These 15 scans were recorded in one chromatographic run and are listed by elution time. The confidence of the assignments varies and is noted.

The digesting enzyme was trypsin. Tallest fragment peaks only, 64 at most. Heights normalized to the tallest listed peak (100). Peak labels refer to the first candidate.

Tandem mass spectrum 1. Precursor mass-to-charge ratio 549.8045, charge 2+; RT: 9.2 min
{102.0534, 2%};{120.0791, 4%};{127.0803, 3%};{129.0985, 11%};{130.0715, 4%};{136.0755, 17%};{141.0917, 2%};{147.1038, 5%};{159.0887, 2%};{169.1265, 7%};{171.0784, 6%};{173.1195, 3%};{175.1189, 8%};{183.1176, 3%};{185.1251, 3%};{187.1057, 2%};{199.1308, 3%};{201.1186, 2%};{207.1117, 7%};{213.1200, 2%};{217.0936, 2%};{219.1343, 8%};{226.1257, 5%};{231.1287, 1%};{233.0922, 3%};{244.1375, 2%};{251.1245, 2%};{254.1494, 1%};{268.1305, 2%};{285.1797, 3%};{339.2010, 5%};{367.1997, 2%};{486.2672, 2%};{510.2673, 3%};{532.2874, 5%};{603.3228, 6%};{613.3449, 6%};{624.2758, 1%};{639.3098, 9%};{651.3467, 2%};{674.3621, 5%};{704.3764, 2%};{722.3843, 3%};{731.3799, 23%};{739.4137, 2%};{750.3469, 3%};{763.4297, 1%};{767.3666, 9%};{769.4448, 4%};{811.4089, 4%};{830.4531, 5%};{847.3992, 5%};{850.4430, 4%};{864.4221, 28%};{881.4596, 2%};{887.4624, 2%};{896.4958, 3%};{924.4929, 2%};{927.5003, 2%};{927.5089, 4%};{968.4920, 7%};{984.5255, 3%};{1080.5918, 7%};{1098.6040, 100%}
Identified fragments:
175.12	y1
613.34	y5
769.44	y6
486.27	b4
811.41	b7
924.49	b8
881.46	y7-NH3
968.49	y8-NH3
896.50	a8
1098.60	precursor
Plausible peptides: {"ISERPNNIR": "70%"}

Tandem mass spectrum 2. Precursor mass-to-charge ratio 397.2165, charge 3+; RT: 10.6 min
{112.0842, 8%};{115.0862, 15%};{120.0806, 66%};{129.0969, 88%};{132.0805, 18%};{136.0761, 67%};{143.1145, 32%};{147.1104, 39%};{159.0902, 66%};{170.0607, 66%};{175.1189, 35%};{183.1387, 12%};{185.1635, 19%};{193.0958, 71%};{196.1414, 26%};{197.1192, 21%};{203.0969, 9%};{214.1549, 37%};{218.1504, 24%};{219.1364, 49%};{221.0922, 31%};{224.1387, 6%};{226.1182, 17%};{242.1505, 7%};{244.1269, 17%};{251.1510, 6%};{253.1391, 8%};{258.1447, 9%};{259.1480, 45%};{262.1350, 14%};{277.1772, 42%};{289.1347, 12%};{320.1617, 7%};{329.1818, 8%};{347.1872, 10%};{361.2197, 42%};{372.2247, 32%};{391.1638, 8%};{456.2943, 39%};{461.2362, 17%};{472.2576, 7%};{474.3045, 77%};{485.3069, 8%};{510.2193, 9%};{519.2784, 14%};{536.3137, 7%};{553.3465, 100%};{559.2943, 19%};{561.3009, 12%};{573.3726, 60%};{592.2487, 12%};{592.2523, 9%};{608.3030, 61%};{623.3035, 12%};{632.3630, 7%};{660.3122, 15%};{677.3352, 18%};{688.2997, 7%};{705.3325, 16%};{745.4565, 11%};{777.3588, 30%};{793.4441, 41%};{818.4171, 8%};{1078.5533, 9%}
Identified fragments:
147.11	y1
372.22	y3
485.31	y4
592.25	b6
705.33	b7
818.42	b8
258.14	y2-NH3
688.30	b7-NH3
677.34	a7
Plausible peptides: {"PGEHNGIIPQK": "40%"}

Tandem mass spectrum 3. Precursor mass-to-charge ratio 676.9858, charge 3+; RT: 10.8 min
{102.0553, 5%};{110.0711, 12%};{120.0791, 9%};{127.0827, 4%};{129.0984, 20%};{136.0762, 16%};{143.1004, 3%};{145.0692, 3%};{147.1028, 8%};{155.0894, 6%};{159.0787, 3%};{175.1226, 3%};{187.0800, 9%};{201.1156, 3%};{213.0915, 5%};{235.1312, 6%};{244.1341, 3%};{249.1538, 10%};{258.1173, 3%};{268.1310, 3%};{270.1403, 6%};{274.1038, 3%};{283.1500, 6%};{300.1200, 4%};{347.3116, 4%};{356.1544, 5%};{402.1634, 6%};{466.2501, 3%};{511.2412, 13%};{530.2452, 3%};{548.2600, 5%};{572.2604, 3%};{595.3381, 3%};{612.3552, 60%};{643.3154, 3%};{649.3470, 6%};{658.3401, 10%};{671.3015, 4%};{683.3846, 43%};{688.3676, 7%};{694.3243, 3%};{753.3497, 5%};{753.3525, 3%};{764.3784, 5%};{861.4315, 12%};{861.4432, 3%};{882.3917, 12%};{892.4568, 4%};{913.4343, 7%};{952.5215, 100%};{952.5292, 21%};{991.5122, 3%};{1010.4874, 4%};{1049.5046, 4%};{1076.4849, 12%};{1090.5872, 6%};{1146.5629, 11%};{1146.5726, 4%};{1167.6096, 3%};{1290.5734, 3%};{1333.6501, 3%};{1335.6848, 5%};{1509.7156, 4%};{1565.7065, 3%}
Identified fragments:
649.35	y7
764.38	y8
861.43	y9
1049.50	y11
1146.56	y12
1509.72	y15
753.35	b6
882.39	b7
102.06	imm E
110.07	imm H
120.08	imm F
136.08	imm Y
Plausible peptides: {"YFHAPHEPTSPDSLAGSSK at M+1": "90%"}
Mods: none
Chemical formula: C90H130N24O30
Explained intensity: 18%

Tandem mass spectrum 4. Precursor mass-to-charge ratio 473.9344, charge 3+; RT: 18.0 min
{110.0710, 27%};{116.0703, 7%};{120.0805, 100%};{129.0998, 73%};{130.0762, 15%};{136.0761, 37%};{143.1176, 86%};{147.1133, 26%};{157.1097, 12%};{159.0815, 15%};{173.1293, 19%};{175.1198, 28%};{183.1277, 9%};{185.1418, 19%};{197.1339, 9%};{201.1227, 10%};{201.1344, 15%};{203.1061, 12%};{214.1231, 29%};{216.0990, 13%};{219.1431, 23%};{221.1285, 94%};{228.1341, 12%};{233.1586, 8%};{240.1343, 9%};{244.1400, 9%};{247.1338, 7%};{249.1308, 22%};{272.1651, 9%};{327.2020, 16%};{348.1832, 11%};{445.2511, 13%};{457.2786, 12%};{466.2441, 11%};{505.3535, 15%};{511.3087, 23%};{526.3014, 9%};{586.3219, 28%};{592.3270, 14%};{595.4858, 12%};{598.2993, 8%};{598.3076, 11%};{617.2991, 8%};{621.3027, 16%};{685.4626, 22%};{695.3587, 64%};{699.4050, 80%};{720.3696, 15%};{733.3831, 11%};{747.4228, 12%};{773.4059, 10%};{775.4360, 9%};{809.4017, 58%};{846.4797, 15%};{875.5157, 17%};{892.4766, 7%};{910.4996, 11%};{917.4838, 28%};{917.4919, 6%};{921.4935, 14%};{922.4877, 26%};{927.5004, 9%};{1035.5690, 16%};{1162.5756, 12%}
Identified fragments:
175.12	y1
598.31	y5
695.36	y6
348.18	y6^2
809.40	y7
922.49	y8
1035.57	y9
228.13	b3
157.11	y1-H2O
143.12	a2
327.20	int(LGGV)
110.07	imm H
Plausible peptides: {"GLGGVLINPHTGQR at M+1": "99%"}
Mods: none
Chemical formula: C61H103N21O18
Explained intensity: 26%

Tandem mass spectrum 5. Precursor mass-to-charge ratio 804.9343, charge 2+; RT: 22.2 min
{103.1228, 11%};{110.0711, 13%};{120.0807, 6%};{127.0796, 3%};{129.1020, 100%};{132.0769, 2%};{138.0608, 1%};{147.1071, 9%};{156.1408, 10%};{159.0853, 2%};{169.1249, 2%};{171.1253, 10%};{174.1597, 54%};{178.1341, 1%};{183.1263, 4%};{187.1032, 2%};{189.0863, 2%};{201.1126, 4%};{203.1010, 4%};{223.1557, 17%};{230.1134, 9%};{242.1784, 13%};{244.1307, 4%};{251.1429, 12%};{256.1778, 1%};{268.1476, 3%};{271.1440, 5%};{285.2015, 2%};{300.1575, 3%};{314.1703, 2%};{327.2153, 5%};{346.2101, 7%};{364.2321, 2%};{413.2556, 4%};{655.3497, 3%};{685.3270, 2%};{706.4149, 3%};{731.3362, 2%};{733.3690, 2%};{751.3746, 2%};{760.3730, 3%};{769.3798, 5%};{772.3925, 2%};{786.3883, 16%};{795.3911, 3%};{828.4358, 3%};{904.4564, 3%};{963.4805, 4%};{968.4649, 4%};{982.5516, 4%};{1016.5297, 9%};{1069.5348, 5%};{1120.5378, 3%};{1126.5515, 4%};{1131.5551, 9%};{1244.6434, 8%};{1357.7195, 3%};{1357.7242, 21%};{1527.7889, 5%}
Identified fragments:
1016.53	y8
1131.56	y9
1244.64	y10
1357.72	y11
364.23	b3
223.16	a2
110.07	imm H
120.08	imm F
Plausible peptides: {"HILLDSTHFQQIR at M+1": "70%"}

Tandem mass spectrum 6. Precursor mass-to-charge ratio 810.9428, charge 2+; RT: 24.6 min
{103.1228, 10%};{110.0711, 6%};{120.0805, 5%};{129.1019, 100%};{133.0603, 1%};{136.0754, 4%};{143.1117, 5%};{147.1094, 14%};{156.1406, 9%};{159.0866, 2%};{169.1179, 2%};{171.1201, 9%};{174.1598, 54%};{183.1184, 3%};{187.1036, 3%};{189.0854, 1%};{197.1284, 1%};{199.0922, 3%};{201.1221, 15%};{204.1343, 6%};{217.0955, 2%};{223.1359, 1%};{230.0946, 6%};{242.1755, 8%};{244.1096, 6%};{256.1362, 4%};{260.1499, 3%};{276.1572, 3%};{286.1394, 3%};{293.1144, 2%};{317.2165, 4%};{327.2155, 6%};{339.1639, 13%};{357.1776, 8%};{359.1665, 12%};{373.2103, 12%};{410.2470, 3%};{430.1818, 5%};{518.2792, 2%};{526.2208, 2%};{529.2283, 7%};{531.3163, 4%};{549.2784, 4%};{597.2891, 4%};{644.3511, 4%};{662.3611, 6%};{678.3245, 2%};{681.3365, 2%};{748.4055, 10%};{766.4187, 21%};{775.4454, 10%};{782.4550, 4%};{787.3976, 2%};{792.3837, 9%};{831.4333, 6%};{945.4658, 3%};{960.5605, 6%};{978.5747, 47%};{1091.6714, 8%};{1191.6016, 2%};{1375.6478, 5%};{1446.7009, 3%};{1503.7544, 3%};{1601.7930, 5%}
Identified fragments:
204.13	y2
317.22	y3
782.46	y7
978.57	y9
1091.67	y10
286.14	b3
529.23	b5
129.10	y1-H2O
960.56	y9-H2O
110.07	imm H
Plausible peptides: {"VADNELPVNHTILGK at M+1": "85%"}
Mods: none
Chemical formula: C71H118N20O23
Explained intensity: 36%

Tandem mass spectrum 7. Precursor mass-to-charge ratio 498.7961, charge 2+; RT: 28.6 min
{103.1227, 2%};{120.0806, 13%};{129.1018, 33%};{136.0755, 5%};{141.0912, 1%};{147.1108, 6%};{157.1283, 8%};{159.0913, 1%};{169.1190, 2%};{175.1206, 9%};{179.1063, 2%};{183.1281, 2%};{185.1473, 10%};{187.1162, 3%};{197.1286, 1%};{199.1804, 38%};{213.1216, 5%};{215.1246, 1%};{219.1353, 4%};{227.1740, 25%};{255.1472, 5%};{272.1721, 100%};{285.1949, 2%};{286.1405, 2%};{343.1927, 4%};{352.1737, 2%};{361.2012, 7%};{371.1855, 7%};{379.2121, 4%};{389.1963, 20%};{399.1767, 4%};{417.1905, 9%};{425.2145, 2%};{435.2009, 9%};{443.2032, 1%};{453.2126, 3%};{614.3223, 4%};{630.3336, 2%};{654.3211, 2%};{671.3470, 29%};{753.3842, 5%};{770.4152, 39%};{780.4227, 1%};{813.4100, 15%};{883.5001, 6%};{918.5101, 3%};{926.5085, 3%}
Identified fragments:
175.12	y1
272.17	y2
614.32	y5
671.35	y6
770.42	y7
883.50	y8
227.17	b2
255.15	y2-NH3
654.32	y6-NH3
753.38	y7-NH3
199.18	a2
Plausible peptides: {"LLVGNLDPR": "99%"}
Mods: none
Chemical formula: C44H77N13O13
Mass error: +1.3 ppm
Explained intensity: 57%

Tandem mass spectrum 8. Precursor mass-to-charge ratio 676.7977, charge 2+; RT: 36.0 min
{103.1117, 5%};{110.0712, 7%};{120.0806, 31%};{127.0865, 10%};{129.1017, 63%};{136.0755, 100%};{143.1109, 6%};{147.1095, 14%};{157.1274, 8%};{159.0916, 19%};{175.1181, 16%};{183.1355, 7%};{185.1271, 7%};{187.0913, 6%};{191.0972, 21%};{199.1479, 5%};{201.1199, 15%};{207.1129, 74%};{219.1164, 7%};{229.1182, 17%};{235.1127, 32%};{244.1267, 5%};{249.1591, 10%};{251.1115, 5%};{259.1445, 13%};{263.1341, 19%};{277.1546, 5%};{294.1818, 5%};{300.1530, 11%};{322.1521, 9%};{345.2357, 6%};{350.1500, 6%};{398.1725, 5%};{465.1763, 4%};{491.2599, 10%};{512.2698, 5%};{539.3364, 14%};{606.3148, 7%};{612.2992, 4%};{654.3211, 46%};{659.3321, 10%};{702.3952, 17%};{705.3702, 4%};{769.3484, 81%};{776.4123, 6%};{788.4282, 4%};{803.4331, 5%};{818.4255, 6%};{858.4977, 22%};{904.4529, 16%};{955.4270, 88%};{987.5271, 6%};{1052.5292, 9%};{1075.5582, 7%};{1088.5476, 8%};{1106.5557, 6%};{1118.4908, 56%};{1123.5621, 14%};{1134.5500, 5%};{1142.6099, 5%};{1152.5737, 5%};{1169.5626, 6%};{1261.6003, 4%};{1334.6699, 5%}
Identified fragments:
175.12	y1
491.26	y4
654.32	y5
769.35	y6
955.43	y7
1118.49	y8
398.17	b3
207.11	a2
350.15	int(YW)
465.18	int(YWD)
120.08	imm F
136.08	imm Y
159.09	imm W
Plausible peptides: {"SFYWDYNTTR": "99%"}
Mods: none
Chemical formula: C63H81N15O19
Mass error: -1.8 ppm
Explained intensity: 51%
Specificity: one end was not made by the enzyme

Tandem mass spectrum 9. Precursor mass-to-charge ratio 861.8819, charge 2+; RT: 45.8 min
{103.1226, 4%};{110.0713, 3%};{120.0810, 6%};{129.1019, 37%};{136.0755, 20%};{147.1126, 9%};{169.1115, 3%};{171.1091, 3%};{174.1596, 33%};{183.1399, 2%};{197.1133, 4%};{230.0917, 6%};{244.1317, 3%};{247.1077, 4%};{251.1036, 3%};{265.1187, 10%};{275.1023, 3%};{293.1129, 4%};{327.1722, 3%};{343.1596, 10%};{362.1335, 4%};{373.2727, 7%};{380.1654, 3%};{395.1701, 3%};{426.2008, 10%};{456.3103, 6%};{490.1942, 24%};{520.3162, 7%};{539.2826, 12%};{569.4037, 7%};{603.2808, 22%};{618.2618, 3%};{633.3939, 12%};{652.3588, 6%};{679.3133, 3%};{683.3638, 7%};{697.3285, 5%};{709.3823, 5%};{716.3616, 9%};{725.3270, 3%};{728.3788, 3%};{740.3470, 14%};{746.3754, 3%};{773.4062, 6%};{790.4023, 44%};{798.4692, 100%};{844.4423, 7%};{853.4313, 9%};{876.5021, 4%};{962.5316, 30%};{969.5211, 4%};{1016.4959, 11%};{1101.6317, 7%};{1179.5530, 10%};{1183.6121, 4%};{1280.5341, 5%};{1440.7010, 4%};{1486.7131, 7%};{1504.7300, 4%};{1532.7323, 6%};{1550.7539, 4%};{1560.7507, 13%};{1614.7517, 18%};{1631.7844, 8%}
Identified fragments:
147.11	y1
740.35	y6
853.43	y7
1016.50	y8
1179.55	y9
293.11	b2
129.10	y1-H2O
275.10	b2-H2O
362.13	b3-H2O
265.12	a2
136.08	imm Y
Plausible peptides: {"EYSYYYISYDDLK at M+1": "90%"}
Mods: none
Chemical formula: C82H108N14O27
Explained intensity: 20%

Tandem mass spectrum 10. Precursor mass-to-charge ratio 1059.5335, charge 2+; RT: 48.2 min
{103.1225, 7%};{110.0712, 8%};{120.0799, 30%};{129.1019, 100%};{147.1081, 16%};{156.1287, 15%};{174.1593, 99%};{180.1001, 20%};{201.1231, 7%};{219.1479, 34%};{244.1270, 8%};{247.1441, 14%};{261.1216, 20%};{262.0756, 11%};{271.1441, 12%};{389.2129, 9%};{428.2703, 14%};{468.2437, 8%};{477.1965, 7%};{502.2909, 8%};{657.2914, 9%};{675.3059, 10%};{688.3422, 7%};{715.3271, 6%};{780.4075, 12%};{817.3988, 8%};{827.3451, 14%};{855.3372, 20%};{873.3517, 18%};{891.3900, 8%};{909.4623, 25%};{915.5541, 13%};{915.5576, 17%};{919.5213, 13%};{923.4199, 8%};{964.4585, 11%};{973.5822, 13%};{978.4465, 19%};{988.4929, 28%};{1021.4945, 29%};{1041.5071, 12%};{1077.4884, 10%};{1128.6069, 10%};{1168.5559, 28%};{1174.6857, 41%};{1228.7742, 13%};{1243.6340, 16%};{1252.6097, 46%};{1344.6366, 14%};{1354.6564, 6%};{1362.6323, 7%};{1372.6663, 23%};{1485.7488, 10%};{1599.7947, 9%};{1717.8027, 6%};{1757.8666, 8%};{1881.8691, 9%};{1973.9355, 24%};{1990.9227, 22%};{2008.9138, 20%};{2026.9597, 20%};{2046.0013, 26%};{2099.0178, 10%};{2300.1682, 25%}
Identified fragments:
389.21	y3
502.29	y4
1128.61	y9
1243.63	y10
1372.67	y11
1485.75	y12
1599.79	y13
1757.87	y15
261.12	b2
1354.66	y11-H2O
Plausible peptides: {"IM[+15.9949]VGTNLEDEQLQQIVDR at M+1": "90%"}
Mods: oxidation on M2
Chemical formula: C88H149N25O33S
Explained intensity: 10%

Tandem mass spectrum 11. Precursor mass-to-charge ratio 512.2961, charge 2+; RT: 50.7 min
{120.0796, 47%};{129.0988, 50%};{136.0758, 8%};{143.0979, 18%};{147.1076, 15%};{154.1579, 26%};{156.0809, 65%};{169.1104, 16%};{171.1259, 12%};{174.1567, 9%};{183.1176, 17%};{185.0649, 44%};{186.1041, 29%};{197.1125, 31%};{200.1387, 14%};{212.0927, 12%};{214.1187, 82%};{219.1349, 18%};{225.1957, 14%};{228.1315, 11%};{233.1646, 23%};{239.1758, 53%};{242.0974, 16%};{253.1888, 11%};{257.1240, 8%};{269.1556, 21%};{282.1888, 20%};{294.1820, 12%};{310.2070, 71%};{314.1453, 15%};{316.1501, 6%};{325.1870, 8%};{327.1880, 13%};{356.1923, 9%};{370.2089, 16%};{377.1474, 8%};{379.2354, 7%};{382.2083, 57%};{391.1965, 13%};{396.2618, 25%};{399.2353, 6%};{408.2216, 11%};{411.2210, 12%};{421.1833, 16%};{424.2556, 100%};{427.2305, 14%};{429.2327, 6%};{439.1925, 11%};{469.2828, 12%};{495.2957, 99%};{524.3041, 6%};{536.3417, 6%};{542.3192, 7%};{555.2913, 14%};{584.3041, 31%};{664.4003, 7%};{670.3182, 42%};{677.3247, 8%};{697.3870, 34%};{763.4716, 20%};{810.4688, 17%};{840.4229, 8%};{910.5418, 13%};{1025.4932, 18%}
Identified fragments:
370.21	y3
469.28	y4
584.30	y5
697.39	y6
810.47	y7
214.12	b2
Plausible peptides: {"VNILDVTLH": "90%"}
Mods: none
Chemical formula: C46H78N12O14
Mass error: +1.6 ppm
Explained intensity: 13%
Specificity: one end was not made by the enzyme

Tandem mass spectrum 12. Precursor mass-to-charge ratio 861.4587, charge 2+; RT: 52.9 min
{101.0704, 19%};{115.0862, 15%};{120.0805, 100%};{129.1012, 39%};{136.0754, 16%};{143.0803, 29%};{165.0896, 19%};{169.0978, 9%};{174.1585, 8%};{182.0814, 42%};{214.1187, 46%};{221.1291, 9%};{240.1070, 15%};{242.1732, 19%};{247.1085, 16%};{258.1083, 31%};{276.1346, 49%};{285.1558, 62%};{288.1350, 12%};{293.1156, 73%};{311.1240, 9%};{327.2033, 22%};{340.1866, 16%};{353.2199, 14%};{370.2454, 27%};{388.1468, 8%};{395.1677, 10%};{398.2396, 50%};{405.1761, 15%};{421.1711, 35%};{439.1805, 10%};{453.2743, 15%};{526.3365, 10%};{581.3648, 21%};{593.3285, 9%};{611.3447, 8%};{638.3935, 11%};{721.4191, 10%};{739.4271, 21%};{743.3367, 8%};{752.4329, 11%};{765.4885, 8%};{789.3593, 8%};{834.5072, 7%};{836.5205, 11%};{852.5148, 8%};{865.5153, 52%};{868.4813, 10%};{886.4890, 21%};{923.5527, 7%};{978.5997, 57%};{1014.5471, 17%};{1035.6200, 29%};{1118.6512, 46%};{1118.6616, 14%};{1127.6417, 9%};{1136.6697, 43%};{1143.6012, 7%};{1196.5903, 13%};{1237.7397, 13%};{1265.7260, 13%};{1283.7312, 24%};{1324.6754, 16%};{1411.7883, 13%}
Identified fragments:
182.08	y1
311.12	y2
439.18	y3
1196.59	y10
1324.68	y11
143.08	b2
214.12	b3
285.16	b4
398.24	b5
526.34	b6
752.43	b8
865.52	b9
978.60	b10
1035.62	b11
1136.67	b12
1283.73	b13
1411.79	b14
293.12	y2-H2O
421.17	y3-H2O
1118.66	b12-H2O
1265.73	b13-H2O
115.09	a2
370.25	a5
258.11	int(QE)
276.13	int(FQ)
327.20	int(AAAL)
340.19	int(PEL)
405.18	int(FQE)
453.27	int(PELL)
611.34	int(PELLGT)
101.07	imm Q
120.08	imm F
136.08	imm Y
Plausible peptides: {"AAAALKPELLGTFQEY": "99%"}
Mods: none
Chemical formula: C80H124N18O24
Mass error: -0.4 ppm
Explained intensity: 70%
Specificity: one end was not made by the enzyme

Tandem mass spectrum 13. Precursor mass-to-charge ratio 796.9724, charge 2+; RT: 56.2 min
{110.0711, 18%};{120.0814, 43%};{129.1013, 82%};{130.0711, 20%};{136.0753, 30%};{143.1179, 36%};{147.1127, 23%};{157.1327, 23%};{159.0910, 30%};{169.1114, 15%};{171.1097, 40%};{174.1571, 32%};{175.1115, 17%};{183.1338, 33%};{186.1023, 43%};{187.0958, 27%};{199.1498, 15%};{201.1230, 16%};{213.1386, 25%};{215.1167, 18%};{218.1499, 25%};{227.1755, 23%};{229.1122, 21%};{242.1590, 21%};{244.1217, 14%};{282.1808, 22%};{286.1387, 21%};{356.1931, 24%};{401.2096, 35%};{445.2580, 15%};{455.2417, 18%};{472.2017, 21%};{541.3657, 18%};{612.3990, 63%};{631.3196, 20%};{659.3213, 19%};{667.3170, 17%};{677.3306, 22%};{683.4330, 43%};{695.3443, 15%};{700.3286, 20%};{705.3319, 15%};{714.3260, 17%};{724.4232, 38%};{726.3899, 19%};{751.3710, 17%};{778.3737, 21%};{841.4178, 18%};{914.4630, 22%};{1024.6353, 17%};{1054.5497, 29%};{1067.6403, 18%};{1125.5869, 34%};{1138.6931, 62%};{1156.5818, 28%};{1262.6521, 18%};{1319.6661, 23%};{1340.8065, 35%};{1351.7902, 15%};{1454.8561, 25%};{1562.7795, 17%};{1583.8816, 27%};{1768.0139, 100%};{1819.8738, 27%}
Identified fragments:
218.15	y2
612.40	y6
683.43	y7
1024.64	y10
1138.69	y11
1351.79	y13
171.11	b2
356.19	b4
201.12	y2-NH3
667.32	b7-NH3
143.12	a2
282.18	int(IAP)
Plausible peptides: {"AVANVNDIIAPALIKA": "99%"}
Mods: none
Chemical formula: C72H125N19O21
Mass error: +0.3 ppm
Explained intensity: 22%
Specificity: one end was not made by the enzyme

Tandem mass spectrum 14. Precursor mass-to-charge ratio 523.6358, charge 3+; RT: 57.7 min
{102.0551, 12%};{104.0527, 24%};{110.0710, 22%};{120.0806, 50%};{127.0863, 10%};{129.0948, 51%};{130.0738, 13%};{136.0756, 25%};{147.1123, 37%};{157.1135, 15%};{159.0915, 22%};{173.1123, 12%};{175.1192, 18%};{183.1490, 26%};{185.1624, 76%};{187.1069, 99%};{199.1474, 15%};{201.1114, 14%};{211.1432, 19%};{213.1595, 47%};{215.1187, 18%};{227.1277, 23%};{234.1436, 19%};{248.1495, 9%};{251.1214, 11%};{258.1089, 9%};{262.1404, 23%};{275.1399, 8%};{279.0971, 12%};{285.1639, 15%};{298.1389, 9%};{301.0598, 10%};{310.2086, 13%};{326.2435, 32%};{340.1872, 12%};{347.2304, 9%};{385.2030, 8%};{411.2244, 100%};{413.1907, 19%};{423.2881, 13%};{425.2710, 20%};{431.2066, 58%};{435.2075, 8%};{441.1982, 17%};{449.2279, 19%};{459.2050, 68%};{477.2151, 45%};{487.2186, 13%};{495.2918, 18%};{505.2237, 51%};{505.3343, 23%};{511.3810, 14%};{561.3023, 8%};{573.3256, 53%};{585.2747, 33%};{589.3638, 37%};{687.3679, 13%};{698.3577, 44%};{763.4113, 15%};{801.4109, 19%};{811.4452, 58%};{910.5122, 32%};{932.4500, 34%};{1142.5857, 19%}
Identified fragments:
147.11	y1
234.14	y2
347.23	y3
573.33	y5
687.37	y6
801.41	y7
932.45	y8
1142.59	y10
213.16	b2
326.24	b3
185.16	a2
340.19	int(PEL)
102.06	imm E
104.05	imm M
Plausible peptides: {"VLLVPLMNNPELSK at M+2": "99%"}
Mods: none
Chemical formula: C71H123N17O20S
Explained intensity: 24%

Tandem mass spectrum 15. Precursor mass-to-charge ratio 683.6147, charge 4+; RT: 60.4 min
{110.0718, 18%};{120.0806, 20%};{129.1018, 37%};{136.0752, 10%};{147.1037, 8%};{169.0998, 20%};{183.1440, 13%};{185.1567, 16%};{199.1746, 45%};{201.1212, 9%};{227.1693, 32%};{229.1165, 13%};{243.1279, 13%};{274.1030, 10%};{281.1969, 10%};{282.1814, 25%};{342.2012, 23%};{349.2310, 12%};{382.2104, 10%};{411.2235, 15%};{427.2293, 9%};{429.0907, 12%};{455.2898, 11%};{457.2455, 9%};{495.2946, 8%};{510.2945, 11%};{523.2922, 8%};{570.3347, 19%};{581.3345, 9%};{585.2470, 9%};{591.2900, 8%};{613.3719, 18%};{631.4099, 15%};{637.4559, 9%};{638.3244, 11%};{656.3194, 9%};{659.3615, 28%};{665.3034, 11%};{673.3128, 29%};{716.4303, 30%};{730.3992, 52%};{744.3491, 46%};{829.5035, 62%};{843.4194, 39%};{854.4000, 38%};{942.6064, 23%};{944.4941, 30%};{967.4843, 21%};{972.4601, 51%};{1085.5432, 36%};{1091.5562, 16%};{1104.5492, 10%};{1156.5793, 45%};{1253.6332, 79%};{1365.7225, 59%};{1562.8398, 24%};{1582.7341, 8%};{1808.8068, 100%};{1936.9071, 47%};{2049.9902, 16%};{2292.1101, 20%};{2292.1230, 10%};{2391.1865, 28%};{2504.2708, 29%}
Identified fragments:
638.32	y5
854.40	y7
967.48	y8
1104.55	y9
1808.81	y15
1936.91	y16
2049.99	y17
2292.11	y19
2391.19	y20
2504.27	y21
1365.72	precursor^2
342.20	int(IVE)
455.29	int(LIVE)
110.07	imm H
120.08	imm F
Plausible peptides: {"LLIVEIIKPEFDSEHLSEFQTSR at M+1": "99%"}
Mods: none
Chemical formula: C124H196N30O39
Explained intensity: 30%